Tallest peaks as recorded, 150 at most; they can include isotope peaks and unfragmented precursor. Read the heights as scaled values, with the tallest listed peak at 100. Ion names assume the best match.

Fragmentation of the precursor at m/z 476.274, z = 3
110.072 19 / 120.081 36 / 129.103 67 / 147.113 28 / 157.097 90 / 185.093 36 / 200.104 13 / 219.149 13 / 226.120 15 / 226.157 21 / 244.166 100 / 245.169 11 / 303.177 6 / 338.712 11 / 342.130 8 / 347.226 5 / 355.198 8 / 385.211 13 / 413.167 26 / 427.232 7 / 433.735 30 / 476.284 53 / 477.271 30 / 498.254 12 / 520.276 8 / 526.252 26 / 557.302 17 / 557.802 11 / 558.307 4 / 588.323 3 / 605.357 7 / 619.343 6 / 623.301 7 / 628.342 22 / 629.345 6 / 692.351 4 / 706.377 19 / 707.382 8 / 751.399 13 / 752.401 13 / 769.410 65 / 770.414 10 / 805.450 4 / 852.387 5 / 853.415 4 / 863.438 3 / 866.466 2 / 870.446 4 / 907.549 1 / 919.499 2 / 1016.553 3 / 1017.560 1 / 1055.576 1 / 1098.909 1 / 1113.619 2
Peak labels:
y1: 147.113
y2: 244.166
y4: 520.276
y5: 619.343
y6: 706.377
y7: 805.450
y8: 919.499
y9: 1016.553
y10 2+: 557.302
b9: 907.549
y1-H2O: 129.103
y2-H2O: 226.157
y3-H2O: 355.198
b6-NH3 2+: 303.177
immonium F: 120.081
y2 M+1: 245.169
y10 2+ M+1: 557.802
y10 2+ M+2: 558.307
y6 M+1: 707.382
y9 M+1: 1017.560
Rank 1: KGKPPNVSVFEPK
Estimated confidence: almost certain, 99%
Intensity explained: 38% | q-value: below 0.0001 | Taxon: Mus musculus | Observed mass: 1425.800 Da | Stretches of unproven order: K1-K3, F10-E11

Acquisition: Biological source: Mus musculus. Experimental condition: material: nuclear extract; extract: GFP-trap immunoprecipitate. enzyme=trypsin. Tandem mass spectra were obtained on Q Exactive HF-X by means of HCD fragmentation.